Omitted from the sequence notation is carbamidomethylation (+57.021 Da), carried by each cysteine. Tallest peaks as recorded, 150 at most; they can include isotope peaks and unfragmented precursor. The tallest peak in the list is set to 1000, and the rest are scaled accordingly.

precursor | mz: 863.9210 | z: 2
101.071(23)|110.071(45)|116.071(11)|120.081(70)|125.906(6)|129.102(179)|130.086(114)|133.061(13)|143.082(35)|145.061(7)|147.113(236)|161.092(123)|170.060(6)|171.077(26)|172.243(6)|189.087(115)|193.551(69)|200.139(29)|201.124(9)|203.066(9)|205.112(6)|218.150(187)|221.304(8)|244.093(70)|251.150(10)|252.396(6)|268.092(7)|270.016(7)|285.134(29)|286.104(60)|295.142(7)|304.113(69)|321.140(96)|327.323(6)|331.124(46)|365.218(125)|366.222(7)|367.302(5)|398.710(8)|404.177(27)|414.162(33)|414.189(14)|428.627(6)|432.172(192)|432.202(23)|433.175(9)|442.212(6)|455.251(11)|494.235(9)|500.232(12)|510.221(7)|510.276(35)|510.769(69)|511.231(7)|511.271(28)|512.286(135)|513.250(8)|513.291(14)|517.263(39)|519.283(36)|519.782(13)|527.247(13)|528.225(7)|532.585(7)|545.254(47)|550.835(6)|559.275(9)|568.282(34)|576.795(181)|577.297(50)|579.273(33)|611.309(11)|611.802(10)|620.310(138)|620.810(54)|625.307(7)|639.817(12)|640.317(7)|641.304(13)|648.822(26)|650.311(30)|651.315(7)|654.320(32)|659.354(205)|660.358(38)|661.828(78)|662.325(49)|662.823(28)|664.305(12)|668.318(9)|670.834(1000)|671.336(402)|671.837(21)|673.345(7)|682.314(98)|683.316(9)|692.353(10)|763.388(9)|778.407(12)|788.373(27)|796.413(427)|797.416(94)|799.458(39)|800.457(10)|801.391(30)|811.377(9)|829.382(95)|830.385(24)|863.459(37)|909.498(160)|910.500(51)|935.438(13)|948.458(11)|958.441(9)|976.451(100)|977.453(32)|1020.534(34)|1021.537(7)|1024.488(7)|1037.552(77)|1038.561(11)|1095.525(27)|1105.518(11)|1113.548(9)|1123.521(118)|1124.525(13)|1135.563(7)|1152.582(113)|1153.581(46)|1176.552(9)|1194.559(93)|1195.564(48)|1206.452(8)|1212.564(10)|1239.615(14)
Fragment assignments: imm. Q = 101.07, imm. H = 110.07, imm. F = 120.08, y1-18 = 129.10, y1-17 = 130.09, y1 = 147.11, internal TS-28 = 161.09, internal TS-18 = 171.08, internal TS = 189.09, y2-18 = 200.14, y2-17 = 201.12, internal SD = 203.07, y2 = 218.15, internal DQ = 244.09, internal IH = 251.15, internal HF = 285.13, internal TSD-18 = 286.10, internal FF = 295.14, internal TSD = 304.11, internal SDQ = 331.12, y3 = 365.22, y3 iso1 = 366.22, internal TSDQ = 432.17, internal HFF = 432.20, internal TSDQ iso1 = 433.18, internal FFF = 442.21, y7(2+) = 455.25, internal DQIH = 494.24, y8-17(2+) = 510.77, y8-17(2+) iso1 = 511.27, y4 = 512.29, internal FFFA = 513.25, y4 iso1 = 513.29, y8(2+) = 519.28, y8(2+) iso1 = 519.78, y9-17(2+) = 568.28, y9(2+) = 576.80, y9(2+) iso1 = 577.30, internal HFFF = 579.27, y10-18(2+) = 611.31, y10-17(2+) = 611.80, y10(2+) = 620.31, y10(2+) iso1 = 620.81, y5 = 659.35, y5 iso1 = 660.36, y11-18(2+) = 661.83, y11-18(2+) iso1 = 662.33, y11-18(2+) iso2 = 662.82, y11(2+) = 670.83, y11(2+) iso1 = 671.34, y11(2+) iso2 = 671.84, y6 = 796.41, y6 iso1 = 797.42, y7 = 909.50, y7 iso1 = 910.50, y8-17 = 1020.53, y8-17 iso1 = 1021.54, y8 = 1037.55, y8 iso1 = 1038.56, y9-17 = 1135.56, y9 = 1152.58, y9 iso1 = 1153.58, y10 = 1239.62
Interpretation: (ac)-SEKTSDQIHFFFAK
Confidence: almost certain, 98%
Other contenders: n/a
Precursor error: -5.1 ppm
Matched intensity: 77%
Cleavages seen: 11 of 13
From protein: Antithrombin-III (SERPINC1, P01008)
Position in protein: 144-157
Protein's organism: Homo sapiens
Observed mass: 1725.827 Da
Residues the ladder does not order: S1-K3

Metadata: Source organism: Homo sapiens. Sample details: extract: depleted plasma, basic reversed-phase peptide fraction; fraction: 5. Ions fragmented via HCD.